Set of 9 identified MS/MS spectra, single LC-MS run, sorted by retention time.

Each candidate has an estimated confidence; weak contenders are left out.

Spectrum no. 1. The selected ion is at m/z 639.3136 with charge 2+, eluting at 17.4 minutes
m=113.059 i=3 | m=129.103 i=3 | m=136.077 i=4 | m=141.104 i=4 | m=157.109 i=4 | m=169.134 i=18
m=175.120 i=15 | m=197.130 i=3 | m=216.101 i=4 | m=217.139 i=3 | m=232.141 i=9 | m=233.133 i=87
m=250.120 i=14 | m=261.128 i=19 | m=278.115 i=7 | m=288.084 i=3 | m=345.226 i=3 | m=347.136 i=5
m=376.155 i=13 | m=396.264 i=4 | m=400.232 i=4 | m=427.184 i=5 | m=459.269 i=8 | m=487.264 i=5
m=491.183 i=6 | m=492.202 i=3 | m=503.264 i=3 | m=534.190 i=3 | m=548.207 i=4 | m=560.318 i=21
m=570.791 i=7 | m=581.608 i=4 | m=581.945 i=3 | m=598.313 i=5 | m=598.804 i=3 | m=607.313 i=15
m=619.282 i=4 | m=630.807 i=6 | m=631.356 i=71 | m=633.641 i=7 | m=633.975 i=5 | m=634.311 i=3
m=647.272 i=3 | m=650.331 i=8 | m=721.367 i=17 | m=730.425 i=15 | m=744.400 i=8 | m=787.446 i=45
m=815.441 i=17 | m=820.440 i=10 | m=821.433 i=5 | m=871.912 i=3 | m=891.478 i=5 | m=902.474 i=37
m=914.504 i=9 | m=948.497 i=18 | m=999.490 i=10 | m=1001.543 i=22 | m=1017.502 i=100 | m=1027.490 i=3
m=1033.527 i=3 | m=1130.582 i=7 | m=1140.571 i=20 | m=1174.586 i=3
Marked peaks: y1 +R at 175.12 | y2 +G at 232.14 | y3 +L at 345.23 | y4 +N at 459.27 | y5 +T at 560.32 | y6 +A at 631.36 | y7 +V at 730.43 | y8 +G at 787.45 | y9 +D at 902.47 | y10 +D at 1017.50 | y11 +I at 1130.58 | b2 +M(+15.99)I at 261.13 | b3 +D at 376.16 | b4 +D at 491.18 | b5 +G at 548.21 | b6 +V at 647.27 | y1-H2O at 157.11 | y10-H2O at 999.49 | b2-CH4SO at 197.13 | b4-CH4SO at 427.18 | a2 at 233.13 | a6 at 619.28 | p-CH4SO²⁺ at 607.31 | p-NH3²⁺ at 630.81 | internal DDG at 288.08
Peptide matches:
1. M(+15.99)IDDGVATNLGR, 0.99
Chemical formula: C51H88N16O20S
Theoretical neutral mass: 1276.6082 Da
Further peaks fit a co-eluting peptide: GASLGAVAYSPQR, 2+, precursor 638.84. Ions: b3 at 216.10 | y3 at 400.23 | y4 at 487.26 | y5 at 650.33 | y6 at 721.37 | y7 at 820.44 | y8 at 891.48 | y9 at 948.50

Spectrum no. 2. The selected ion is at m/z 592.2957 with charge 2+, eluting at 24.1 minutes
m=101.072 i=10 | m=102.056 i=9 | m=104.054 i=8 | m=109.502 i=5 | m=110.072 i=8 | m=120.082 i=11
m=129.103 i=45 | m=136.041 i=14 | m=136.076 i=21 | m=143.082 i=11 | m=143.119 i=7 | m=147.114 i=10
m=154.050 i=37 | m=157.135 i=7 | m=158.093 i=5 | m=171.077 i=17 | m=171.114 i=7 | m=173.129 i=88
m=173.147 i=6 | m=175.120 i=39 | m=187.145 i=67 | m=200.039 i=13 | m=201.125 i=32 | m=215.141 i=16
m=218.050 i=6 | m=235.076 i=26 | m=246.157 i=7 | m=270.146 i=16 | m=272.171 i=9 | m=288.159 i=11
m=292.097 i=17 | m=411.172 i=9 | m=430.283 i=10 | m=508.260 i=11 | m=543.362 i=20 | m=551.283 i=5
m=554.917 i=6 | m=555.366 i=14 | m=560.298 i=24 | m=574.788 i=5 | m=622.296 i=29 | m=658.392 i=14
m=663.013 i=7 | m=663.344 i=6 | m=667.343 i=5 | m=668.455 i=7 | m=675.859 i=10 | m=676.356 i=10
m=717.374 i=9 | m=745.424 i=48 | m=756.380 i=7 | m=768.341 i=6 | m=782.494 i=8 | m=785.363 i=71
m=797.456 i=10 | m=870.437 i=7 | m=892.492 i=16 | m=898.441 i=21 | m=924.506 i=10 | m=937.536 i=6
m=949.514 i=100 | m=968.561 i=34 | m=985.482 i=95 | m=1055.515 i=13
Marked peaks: y1 +R at 175.12 | y2 +A at 246.16 | y4 +AI at 430.28 | y5 +L at 543.36 | y6 +D at 658.39 | y7 +S at 745.42 | y8 +F at 892.49 | y9 +G at 949.51 | b2 +SM(+15.99) at 235.08 | b3 +G at 292.10 | y1-NH3 at 158.09 | b2-CH4SO at 171.08 | p-CH4SO²⁺ at 560.30 | Imm-M at 104.05 | Imm-F at 120.08
Peptide matches:
1. SM(+15.99)GFSDLAIAR, 0.99
Chemical formula: C50H82N14O17S
Theoretical neutral mass: 1182.5703 Da

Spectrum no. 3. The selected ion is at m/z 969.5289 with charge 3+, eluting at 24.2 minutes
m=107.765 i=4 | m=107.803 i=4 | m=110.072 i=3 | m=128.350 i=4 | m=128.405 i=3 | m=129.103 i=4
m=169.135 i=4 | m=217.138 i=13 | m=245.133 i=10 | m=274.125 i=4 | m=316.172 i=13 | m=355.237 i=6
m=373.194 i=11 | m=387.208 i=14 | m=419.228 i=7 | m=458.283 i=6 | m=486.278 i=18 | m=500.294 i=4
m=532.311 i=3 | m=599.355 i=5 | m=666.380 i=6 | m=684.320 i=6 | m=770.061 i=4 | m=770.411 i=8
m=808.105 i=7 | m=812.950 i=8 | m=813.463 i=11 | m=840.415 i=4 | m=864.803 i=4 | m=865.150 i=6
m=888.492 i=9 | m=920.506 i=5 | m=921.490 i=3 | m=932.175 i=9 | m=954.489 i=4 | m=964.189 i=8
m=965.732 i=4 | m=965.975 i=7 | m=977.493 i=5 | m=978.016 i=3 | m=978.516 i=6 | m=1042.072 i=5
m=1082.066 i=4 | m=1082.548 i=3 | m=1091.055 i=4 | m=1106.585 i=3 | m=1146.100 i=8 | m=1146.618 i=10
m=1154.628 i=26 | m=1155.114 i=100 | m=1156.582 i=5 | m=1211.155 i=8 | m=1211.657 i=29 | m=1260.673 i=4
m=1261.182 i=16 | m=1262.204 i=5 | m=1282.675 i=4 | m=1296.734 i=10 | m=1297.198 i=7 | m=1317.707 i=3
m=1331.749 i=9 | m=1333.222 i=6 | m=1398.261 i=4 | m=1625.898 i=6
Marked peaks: y4 at 419.23 | y5 +L at 532.31 | y12 at 1331.75 | y12²⁺ at 666.38 | y15²⁺ +GVH at 812.95 | y21²⁺ at 1154.63 | y22²⁺ +L at 1211.16 | y23²⁺ +V at 1260.67 | b2 +IM at 245.13 | b3 +A at 316.17 | b4 +A at 387.21 | b5 +V at 486.28 | b6 +L at 599.36 | b12 at 1282.68 | y1-H2O at 129.10 | y21-NH3²⁺ at 1146.10 | a2 at 217.14 | a5 at 458.28 | internal MAA at 274.13 | internal AAVL at 355.24 | internal MAAV at 373.19 | internal PEKDVD at 684.32 | Imm-H at 110.07
Peptide matches:
1. IMAAVLPEKDVDGVHPVNRGYILSGQK, 0.90
Chemical formula: C129H212N36O38S
Theoretical neutral mass: 2905.5484 Da

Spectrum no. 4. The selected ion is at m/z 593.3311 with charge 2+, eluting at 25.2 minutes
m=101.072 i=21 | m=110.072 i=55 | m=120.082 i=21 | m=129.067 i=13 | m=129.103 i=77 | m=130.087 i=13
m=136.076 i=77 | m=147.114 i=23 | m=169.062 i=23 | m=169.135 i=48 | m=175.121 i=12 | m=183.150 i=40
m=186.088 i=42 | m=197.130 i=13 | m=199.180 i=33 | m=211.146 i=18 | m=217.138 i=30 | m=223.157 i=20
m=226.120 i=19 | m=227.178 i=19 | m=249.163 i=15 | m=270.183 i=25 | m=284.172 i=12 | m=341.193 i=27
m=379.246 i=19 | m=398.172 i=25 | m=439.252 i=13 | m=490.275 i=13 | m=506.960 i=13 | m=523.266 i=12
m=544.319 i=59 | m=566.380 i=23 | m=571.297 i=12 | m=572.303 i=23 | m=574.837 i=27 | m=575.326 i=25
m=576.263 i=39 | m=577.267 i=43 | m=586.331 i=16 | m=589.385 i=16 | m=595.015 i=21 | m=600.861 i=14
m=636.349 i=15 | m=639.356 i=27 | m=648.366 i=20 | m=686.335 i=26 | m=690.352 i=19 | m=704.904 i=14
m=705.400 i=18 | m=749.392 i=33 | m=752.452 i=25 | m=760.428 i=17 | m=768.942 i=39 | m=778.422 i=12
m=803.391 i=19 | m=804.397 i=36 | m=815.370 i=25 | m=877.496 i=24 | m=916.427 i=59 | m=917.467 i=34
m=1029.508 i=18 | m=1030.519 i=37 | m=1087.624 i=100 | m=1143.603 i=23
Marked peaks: y1 +K at 147.11 | y6 at 576.26 | y8 +NI at 803.39 | b3 +VGL at 270.18 | y1-NH3 at 130.09 | a2 at 129.10
Peptide matches:
1. VGLLNIGGEEGK, 0.90
Chemical formula: C51H88N14O18
Theoretical neutral mass: 1184.6401 Da
Further peaks fit a co-eluting peptide: KHIPIYLTEDMVGHK, 3+, precursor 594.32. Ions: y2 at 284.17 | y3 at 341.19 | b3 at 379.25 | b5 at 589.39 | y7 at 815.37 | y9 at 1029.51

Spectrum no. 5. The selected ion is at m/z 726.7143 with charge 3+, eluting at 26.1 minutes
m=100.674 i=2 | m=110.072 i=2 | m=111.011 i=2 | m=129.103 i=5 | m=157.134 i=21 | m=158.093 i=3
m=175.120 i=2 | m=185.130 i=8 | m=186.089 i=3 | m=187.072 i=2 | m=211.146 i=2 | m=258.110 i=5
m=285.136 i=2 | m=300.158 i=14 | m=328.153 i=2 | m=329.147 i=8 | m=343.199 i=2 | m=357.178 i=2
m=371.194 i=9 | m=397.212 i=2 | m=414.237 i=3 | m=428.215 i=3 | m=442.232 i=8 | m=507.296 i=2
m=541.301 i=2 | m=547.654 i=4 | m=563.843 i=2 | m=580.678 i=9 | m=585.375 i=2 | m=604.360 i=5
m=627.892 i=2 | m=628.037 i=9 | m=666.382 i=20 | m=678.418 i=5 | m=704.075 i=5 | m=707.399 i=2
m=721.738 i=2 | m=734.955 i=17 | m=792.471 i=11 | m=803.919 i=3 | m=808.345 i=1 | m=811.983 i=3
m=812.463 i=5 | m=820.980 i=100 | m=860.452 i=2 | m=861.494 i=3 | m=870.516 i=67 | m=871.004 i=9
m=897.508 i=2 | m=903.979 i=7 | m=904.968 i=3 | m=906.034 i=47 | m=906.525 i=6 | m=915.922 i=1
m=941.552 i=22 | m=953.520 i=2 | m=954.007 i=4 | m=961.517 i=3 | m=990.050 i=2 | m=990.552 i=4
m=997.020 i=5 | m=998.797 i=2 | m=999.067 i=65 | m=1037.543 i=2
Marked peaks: y12²⁺ at 803.92 | y13²⁺ +L at 860.45 | y14²⁺ +S at 903.98 | y15²⁺ +V at 953.52 | y16²⁺ +S at 997.02 | b2 +NA at 186.09 | y1-H2O at 129.10 | a2 at 158.09
Peptide matches:
1. NASVSLDEFLQKEEERRK, 0.90
Chemical formula: C92H152N28O33
Theoretical neutral mass: 2177.1077 Da

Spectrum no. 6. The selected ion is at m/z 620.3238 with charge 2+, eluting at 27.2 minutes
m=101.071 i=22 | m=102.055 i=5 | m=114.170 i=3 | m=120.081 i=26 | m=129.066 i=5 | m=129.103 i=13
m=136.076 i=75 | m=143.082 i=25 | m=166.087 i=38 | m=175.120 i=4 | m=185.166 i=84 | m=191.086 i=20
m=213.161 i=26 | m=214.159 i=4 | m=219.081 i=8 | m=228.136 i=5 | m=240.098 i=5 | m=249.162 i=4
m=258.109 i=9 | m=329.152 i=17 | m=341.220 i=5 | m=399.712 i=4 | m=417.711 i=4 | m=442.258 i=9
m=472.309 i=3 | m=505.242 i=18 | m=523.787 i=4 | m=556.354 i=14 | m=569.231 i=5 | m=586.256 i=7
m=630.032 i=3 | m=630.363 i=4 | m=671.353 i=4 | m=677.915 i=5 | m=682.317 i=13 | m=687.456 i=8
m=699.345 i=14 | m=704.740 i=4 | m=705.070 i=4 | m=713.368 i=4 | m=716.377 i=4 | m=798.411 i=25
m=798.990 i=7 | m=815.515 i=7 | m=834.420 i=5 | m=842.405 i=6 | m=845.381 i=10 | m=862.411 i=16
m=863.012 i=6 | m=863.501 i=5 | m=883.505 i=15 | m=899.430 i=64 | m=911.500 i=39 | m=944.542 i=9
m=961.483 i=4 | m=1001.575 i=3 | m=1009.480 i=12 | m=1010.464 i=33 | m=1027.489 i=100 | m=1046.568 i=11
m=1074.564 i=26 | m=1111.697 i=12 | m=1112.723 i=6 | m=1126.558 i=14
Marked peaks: y1 +F at 166.09 | y2 +Y at 329.15 | y5 +RDL at 713.37 | y6 +E at 842.41 | y7 +G at 899.43 | y8 +Q at 1027.49 | y9 +V at 1126.56 | b2 +LV at 213.16 | b3 +Q at 341.22 | b7 at 798.41 | b7²⁺ at 399.71 | b8 +L at 911.50 | b9 +Y at 1074.56 | y8-H2O at 1009.48 | y8-NH3 at 1010.46 | y8-H2O²⁺ at 505.24 | a2 at 185.17 | a8 at 883.51 | a9 at 1046.57 | internal VQ at 228.14 | Imm-Q at 101.07 | Imm-E at 102.06 | Imm-F at 120.08 | Imm-Y at 136.08
Peptide matches:
1. LVQGERDLYF, 0.99
Chemical formula: C57H86N14O17
Theoretical neutral mass: 1238.6295 Da

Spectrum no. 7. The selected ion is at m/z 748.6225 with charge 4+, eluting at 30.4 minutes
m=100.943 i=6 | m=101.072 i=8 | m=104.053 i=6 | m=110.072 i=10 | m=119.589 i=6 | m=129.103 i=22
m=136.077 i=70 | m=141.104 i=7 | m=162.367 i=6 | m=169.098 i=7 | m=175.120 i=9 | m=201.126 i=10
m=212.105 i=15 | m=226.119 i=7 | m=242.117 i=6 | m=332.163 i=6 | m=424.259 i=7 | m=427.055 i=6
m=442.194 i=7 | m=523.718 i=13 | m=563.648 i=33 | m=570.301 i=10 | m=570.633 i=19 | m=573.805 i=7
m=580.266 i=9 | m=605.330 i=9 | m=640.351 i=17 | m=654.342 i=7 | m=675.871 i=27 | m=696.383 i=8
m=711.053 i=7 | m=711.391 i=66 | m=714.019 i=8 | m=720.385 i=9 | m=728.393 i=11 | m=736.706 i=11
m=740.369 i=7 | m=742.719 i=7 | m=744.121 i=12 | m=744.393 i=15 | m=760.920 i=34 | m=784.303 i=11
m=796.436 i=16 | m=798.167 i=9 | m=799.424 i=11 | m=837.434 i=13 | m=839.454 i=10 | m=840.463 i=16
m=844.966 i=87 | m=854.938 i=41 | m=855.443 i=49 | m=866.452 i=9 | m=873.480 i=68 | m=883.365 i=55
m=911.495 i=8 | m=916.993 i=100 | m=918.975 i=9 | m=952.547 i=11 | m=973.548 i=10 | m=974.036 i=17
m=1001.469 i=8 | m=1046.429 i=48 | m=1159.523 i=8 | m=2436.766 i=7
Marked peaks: y1 +R at 175.12 | y12²⁺ at 640.35 | y13²⁺ +A at 675.87 | y14²⁺ +A at 711.39 | y15²⁺ +V at 760.92 | y16²⁺ +A at 796.44 | y17²⁺ +P at 844.97 | y17³⁺ at 563.65 | y18²⁺ +G at 873.48 | y19²⁺ +S at 916.99 | y20²⁺ +L at 973.55 | b7 at 784.30 | b8 +V at 883.37 | b8²⁺ at 442.19 | b9 +Y at 1046.43 | b9²⁺ at 523.72 | b10 +L at 1159.52 | b10²⁺ at 580.27 | y6-H2O at 720.39 | p-H2O⁴⁺ at 744.12 | internal PA-CO at 141.10 | internal PA at 169.10 | internal LS at 201.13 | internal GPA at 226.12 | internal SGP at 242.12 | Imm-M at 104.05 | Imm-H at 110.07 | Imm-Y at 136.08
Peptide matches:
1. M(+15.99)GHPESEVYLSGPAVAAASAVRGEISHPR, 0.90
Chemical formula: C128H203N39O42S
Theoretical neutral mass: 2990.4669 Da

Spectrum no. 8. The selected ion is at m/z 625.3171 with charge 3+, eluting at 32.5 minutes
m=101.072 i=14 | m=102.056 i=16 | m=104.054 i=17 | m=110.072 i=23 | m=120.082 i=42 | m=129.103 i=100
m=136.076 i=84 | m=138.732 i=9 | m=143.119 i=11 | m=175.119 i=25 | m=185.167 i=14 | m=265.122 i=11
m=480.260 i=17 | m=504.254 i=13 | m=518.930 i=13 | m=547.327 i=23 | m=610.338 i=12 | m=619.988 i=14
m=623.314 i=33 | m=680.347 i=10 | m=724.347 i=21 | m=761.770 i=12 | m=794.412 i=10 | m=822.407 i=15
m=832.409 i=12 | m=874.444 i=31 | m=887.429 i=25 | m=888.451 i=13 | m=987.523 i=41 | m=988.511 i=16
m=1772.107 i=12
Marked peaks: y5 at 623.31 | y6 +T at 724.35 | y7 +Y at 887.43 | b5 at 547.33 | b8 +PDD at 874.44 | b9 +I at 987.52 | y1-H2O at 129.10 | internal YT at 265.12 | Imm-E at 102.06 | Imm-M at 104.05 | Imm-F at 120.08 | Imm-Y at 136.08
Peptide matches:
1. KIGFTPDDIYTSLEM(+15.99)K, 0.90
Chemical formula: C84H132N18O28S
Theoretical neutral mass: 1872.9179 Da

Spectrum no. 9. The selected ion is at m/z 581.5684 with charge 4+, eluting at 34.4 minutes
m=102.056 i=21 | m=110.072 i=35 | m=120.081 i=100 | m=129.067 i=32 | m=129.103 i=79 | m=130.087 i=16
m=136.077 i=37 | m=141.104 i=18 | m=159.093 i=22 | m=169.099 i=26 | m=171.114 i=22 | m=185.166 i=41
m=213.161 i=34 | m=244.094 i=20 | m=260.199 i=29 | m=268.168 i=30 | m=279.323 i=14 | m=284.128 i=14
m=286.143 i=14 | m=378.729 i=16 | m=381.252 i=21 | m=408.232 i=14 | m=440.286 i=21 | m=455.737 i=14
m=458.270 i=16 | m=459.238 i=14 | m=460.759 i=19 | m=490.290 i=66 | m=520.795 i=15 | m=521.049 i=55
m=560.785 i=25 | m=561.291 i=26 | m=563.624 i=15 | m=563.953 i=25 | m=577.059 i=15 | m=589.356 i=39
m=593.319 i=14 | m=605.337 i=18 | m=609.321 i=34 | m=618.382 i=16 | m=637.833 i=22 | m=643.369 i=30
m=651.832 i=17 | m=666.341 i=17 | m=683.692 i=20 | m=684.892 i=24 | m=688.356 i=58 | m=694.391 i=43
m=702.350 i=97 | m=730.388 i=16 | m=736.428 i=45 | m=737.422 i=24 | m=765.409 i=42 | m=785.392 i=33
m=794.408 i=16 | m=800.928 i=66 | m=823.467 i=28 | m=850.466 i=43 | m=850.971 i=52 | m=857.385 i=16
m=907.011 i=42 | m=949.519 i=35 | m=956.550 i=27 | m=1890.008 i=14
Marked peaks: y5 at 643.37 | y6²⁺ +L at 378.73 | y14²⁺ at 765.41 | y15²⁺ +A at 800.93 | y16²⁺ +V at 850.47 | y17²⁺ +L at 907.01 | y18²⁺ +V at 956.55 | y20⁴⁺ +PA at 520.80 | b2 +AG at 129.07 | b3 +D at 244.09 | y1-H2O at 129.10 | y1-NH3 at 130.09 | p-H2O⁴⁺ at 577.06 | Imm-E at 102.06 | Imm-W at 159.09 | y16²⁺ 13C at 850.97
Peptide matches:
1. AGDPAVLVASAAKAESELGWRPK, 0.90
Chemical formula: C103H167N29O32
Theoretical neutral mass: 2322.2332 Da
Further peaks fit a co-eluting peptide: TPKLDELEHGPWPSFVTEIK, 4+, precursor 581.56. Ions: y2 at 260.20 | b4 at 440.29 | y4 at 490.29 | y5 at 589.36 | y6 at 736.43

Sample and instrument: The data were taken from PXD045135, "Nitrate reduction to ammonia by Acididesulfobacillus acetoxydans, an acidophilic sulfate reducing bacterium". Sample: Acididesulfobacillus acetoxydans. Peptides were produced with trypsin as the protease. Data were collected with HCD fragmentation on Orbitrap Exploris 480.